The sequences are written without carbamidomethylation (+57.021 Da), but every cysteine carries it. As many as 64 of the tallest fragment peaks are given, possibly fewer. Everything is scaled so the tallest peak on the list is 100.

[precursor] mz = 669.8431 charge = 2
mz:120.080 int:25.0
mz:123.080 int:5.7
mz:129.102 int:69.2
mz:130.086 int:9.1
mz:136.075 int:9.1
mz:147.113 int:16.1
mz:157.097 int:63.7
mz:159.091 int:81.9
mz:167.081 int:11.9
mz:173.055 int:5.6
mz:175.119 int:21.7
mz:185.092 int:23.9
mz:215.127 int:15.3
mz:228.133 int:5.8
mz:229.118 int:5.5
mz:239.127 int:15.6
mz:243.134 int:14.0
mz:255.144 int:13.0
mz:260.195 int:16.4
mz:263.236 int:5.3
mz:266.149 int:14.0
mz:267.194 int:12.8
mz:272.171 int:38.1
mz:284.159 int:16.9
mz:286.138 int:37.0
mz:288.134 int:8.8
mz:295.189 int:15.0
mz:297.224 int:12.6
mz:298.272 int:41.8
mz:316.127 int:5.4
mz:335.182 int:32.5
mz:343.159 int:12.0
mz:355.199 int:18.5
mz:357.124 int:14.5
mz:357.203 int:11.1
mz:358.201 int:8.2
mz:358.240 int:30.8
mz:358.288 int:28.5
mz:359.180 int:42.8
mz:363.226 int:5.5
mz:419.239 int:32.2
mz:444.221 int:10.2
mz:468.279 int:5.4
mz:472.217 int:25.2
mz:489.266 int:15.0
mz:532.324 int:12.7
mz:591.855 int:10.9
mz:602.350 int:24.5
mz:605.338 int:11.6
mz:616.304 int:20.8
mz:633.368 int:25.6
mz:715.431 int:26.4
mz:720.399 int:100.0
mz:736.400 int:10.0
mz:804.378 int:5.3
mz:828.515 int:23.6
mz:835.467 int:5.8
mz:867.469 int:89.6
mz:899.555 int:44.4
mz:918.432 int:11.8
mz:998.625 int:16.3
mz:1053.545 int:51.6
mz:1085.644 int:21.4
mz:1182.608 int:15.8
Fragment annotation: 120.08 (immonium F); 129.10 (a1); 157.10 (b1); 159.09 (immonium W); 175.12 (y1); 255.14 (y2-NH3); 272.17 (y2); 286.14 (b2); 288.13 (internal EW-CO); 316.13 (internal EW); 419.24 (y3); 444.22 (a3); 472.22 (b3); 532.32 (y4); 633.37 (y5); 720.40 (y6); 867.47 (y7); 1053.55 (y8)
Peptide candidates:
* [+43.0058]-LEWFSTLFPR (confidence 99%)
Theoretical neutral mass: 1337.6768 Da
Error: -3.9 ppm
Matched intensity: 49%
Cleavages seen: 9 of 9
From protein: Pre-mRNA-splicing factor 38B (PRPF38B, Q5VTL8)
Protein positions: 211-220
Protein's organism: Homo sapiens
Residues the ladder does not order: none

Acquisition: The material is from Homo sapiens. Proteins were cut into peptides with trypsin. The technique used to fragment the peptides was HCD.